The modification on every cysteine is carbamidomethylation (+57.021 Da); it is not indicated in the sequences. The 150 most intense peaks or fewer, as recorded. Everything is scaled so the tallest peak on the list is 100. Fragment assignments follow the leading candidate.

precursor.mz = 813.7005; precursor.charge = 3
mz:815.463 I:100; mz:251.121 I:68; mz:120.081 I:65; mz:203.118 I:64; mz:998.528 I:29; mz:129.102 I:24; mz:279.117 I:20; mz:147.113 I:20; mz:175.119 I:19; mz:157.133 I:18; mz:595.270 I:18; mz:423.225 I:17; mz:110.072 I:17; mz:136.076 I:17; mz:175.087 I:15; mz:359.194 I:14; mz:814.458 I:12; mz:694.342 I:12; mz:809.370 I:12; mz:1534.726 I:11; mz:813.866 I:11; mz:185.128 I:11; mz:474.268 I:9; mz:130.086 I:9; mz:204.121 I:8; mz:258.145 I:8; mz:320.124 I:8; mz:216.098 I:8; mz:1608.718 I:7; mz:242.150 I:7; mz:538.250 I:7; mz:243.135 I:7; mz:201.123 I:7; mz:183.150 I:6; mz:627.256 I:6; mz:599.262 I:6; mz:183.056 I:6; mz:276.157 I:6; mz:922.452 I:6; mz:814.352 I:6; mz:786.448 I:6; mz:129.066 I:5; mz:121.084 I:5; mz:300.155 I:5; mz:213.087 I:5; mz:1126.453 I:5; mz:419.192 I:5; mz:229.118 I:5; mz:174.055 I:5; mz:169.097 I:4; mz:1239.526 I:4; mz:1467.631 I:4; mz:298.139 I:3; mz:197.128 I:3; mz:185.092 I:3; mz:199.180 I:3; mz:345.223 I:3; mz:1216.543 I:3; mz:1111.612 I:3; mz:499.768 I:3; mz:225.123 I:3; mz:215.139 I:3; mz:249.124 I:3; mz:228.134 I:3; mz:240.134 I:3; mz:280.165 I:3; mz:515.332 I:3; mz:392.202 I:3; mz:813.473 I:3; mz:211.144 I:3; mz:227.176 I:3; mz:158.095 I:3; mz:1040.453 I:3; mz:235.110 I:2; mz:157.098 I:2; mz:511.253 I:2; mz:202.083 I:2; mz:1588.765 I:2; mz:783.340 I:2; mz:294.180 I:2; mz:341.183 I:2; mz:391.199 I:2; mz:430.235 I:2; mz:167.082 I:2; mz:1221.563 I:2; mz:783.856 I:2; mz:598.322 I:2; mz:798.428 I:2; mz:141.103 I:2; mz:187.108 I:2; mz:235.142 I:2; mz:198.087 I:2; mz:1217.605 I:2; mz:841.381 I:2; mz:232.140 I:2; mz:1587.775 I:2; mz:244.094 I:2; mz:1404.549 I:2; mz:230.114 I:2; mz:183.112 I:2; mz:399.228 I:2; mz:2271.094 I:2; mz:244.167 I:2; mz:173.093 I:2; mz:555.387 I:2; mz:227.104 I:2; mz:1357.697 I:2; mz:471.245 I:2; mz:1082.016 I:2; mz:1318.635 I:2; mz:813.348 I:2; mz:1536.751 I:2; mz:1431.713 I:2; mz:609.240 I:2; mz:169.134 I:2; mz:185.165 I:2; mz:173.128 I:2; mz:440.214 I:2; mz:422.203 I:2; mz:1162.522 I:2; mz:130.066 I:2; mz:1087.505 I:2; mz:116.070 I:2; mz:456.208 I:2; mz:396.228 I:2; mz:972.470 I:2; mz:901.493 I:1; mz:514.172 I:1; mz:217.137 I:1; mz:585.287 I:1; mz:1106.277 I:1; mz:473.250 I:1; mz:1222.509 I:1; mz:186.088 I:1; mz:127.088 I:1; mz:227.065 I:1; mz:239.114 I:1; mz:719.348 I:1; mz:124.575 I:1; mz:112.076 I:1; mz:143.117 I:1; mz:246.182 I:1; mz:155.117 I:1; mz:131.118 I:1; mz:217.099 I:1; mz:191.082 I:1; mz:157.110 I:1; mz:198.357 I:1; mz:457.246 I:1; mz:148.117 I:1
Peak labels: 147.11 [y_1 +K] | 276.16 [y_2 +E] | 423.23 [y_3 +F] | 538.25 [y_4 +N[Deamidated]] | 595.27 [y_5 +G] | 298.14 [y_5++] | 694.34 [y_6 +V] | 809.37 [y_7 +D] | 922.45 [y_8 +L] | 719.35 [y_13++] | 1534.73 [y_14 +P] | 279.12 [b_2 +FM] | 392.20 [b_3 +I] | 1404.55 [b_12] | 129.10 [y_1-H2O] | 130.09 [y_1-NH3] | 258.15 [y_2-H2O] | 130.07 [y_2-NH3++] | 251.12 [a_2] | 320.12 [int GN[Deamidated]F] | 419.19 [int VGN[Deamidated]F] | 514.17 [int DCTH] | 110.07 [imm. H] | 120.08 [imm. F] | 121.08 [imm. F iso1] | 148.12 [y_1 iso1]
Proposed sequence: FMIDCTHPAEDSILDVGN[Deamidated]FEK
Confidence: very high, 99%
PTMs: deamidation on N18 | Theoretical neutral mass: 2438.0770 Da | Precursor error: +1.1 ppm | Intensity explained: 36% | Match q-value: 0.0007 | Source protein: Large ribosomal subunit protein eL22 (LOC118264645, Q962T6) | Location: 41-61 | Neutral mass: 2438.080 Da

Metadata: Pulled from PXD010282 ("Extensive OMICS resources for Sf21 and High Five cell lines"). Species listed for the study: Spodoptera frugiperda and Trichoplusia ni. Sample details: strain: Sf21; material: cells; extract: tryptic peptides, high pH reversed-phase prefractionated; method: MaxQuant Andromeda peak list, HCD FTMS. Protein digestion was performed with trypsin. Processing: isotope clusters collapsed and converted to charge 1; other peaks left as measured.